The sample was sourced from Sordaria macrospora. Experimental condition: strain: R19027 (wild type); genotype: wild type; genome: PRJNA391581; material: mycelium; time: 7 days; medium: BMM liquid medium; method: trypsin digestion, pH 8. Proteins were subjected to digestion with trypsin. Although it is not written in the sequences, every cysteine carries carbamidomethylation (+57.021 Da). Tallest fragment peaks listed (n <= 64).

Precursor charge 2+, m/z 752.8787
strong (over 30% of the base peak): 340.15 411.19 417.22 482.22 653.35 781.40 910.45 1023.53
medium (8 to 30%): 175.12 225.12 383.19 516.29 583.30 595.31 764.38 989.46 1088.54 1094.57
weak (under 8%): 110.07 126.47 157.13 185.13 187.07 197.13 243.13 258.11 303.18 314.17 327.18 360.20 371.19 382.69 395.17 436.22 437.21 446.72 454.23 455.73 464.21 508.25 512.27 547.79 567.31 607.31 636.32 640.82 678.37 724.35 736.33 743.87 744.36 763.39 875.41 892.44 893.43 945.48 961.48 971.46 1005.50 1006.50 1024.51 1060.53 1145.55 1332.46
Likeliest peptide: [Gln->pyro-Glu]-QLDAAIEQHVGGQR, 0.99
Protein match: Mid2 domain-containing protein (SMACR_04286, A0A8S8ZYD0)
Residues: 508-521
Precursor neutral mass: 1503.743 Da
Stretches of unproven order: Q1-L2
Explained peaks:
- y1 +R, 175.12
- y2 +Q, 303.18
- y3 +G, 360.20
- y4 +G, 417.22
- y5 +V, 516.29
- y6 +H, 653.35
- y7 +Q, 781.40
- y8 +E, 910.45
- y8^2, 455.73
- y9 +I, 1023.53
- y9^2, 512.27
- y10 +A, 1094.57
- y10^2, 547.79
- y11^2 +A, 583.30
- y12^2 +D, 640.82
- b2 +[Gln->pyro-Glu]-QL, 225.12
- b3 +D, 340.15
- b4 +A, 411.19
- b5 +A, 482.22
- b6 +I, 595.31
- b7 +E, 724.35
- b9 +QH, 989.46
- b10 +V, 1088.54
- b11 +G, 1145.55
- y6-17, 636.32
- y7-17, 764.38
- y7-17^2, 382.69
- y8-18, 892.44
- y8-17, 893.43
- y8-18^2, 446.72
- y9-17, 1006.50
- b5-18, 464.21
- b9-18, 971.46
- a2, 197.13
- a4, 383.19
- a5, 454.23
- a6, 567.31
- p-18^2, 743.87
- p-17^2, 744.36
- int AI-28, 157.13
- int AI, 185.13
- int DA, 187.07
- int IE, 243.13
- int EQ, 258.11
- int AIE, 314.17
- int IEQ, 371.19
- int EQH, 395.17
- int IEQH, 508.25
- imm H, 110.07